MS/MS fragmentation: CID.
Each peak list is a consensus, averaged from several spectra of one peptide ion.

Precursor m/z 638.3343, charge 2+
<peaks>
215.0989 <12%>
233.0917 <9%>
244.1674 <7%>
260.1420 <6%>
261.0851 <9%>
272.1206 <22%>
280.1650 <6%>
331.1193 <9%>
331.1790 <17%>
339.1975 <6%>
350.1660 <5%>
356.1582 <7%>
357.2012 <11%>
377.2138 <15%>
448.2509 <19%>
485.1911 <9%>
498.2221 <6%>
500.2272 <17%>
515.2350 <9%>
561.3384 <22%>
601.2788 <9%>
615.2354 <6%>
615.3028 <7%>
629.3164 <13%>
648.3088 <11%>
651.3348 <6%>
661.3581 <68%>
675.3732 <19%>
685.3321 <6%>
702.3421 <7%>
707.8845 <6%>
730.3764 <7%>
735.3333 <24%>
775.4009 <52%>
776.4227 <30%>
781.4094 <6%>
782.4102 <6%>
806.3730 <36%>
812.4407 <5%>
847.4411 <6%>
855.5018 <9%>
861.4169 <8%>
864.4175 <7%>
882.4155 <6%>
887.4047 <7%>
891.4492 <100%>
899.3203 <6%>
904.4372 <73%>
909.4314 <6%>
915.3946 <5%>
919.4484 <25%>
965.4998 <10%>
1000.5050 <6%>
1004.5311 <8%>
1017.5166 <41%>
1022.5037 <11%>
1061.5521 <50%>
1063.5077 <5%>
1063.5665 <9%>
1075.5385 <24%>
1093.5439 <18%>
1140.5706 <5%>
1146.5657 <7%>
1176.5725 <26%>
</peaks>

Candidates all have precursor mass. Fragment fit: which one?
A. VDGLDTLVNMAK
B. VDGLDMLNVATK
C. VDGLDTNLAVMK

Option C, VDGLDTNLAVMK. Matching b and y ions: 10 for A, 8 for B and 13 for C.

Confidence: 99%
Matched peaks: 891.45 is y8, 1061.55 is y10, 776.42 is y7, 1176.57 is y11, 561.34 is y5, 272.12 is b3, 675.37 is y6, 448.25 is y4, 500.23 is b5, 377.21 is y3, 629.32 is precursor-18^2, 215.10 is b2, 331.12 is internal DTN, 601.28 is b6, 1004.53 is y9, 882.42 is b9-17, 260.14 is y2-18